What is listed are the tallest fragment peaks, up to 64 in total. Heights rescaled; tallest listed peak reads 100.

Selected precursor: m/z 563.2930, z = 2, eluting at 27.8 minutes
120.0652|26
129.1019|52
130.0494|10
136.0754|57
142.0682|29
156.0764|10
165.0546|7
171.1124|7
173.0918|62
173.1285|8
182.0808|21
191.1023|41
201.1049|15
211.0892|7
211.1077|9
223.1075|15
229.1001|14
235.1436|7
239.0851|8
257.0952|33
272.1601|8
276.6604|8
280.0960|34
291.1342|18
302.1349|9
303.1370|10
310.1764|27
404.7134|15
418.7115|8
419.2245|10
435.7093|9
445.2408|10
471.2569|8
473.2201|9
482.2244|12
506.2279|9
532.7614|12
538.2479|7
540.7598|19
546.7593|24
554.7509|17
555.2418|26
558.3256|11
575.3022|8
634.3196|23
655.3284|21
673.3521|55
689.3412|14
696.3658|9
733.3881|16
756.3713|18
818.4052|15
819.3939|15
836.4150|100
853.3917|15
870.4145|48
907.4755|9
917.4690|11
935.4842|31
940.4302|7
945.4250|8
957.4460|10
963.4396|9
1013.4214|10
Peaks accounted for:
m/z 120.0652: y1+ +T
m/z 191.1023: y2+ +A
m/z 445.2408: b4+
m/z 558.3256: b5+ +L
m/z 673.3521: b6+ +D
m/z 836.4150: b7+ +Y
m/z 418.7115: b7++
m/z 935.4842: b8+ +V
m/z 173.0918: y2-H2O+
m/z 272.1601: y3-H2O+
m/z 818.4052: b7-H2O+
m/z 819.3939: b7-NH3+
m/z 917.4690: b8-H2O+
m/z 471.2569: int KNLD
m/z 506.2279: int NLDY
m/z 136.0754: Y immonium
Putative IDs:
1. TTKNLDYVAT, 99%
PTMs: none
Molecular formula: C49H80N12O18
Share of listed intensity explained: 39%
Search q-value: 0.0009
Precursor neutral mass: 1124.571 Da
Specificity: one end was not made by the enzyme

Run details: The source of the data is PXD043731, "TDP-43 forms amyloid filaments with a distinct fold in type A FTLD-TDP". The sample derives from Homo sapiens. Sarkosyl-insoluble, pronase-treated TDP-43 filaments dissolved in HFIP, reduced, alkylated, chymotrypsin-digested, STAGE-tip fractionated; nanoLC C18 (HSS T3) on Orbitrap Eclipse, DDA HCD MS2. The protease here was chymotrypsin. Recorded with HCD fragmentation (instrument: Orbitrap Eclipse).